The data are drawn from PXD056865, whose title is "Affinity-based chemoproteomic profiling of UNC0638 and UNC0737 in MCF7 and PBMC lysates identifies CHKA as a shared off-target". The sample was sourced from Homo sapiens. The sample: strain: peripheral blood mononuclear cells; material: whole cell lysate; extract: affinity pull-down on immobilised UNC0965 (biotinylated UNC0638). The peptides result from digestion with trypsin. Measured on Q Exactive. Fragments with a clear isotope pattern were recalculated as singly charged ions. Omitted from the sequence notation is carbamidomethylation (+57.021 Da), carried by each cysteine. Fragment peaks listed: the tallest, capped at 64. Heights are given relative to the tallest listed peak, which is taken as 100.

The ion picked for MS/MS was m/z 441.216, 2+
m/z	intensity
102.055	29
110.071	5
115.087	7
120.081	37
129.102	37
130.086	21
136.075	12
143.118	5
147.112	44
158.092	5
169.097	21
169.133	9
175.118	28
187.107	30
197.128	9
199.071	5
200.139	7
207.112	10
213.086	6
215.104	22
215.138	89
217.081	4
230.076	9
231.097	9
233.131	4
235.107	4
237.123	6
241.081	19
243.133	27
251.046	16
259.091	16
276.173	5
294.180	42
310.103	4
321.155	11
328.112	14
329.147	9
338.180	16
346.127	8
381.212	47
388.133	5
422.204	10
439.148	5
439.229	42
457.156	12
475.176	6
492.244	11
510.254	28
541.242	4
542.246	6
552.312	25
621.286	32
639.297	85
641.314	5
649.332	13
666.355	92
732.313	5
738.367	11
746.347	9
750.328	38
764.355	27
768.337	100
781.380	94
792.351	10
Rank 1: LEEESFK
Certainty: 99%
Also possible: none
PTMs: none | Calculated mass: 880.4178 Da | Explained intensity: 53% | Bonds covered: 6 of 6 | Neutral mass: 880.417 Da | Order not fixed by the main ion series: none
Fragment assignments: 102.055 [immonium E]; 120.081 [immonium F]; 129.102 [y1-H2O]; 130.086 [y1-NH3]; 147.112 [y1]; 199.071 [ES-H2O internal]; 207.112 [SF-CO internal]; 215.138 [a2]; 217.081 [ES internal]; 231.097 [EE-CO internal]; 235.107 [SF internal]; 241.081 [EE-H2O internal]; 243.133 [b2]; 259.091 [EE internal]; 294.180 [y2]; 381.212 [y3]; 388.133 [EEE internal]; 492.244 [y4-H2O]; 510.254 [y4]; 621.286 [y5-H2O]; 639.297 [y5]; 750.328 [y6-H2O]; 768.337 [y6]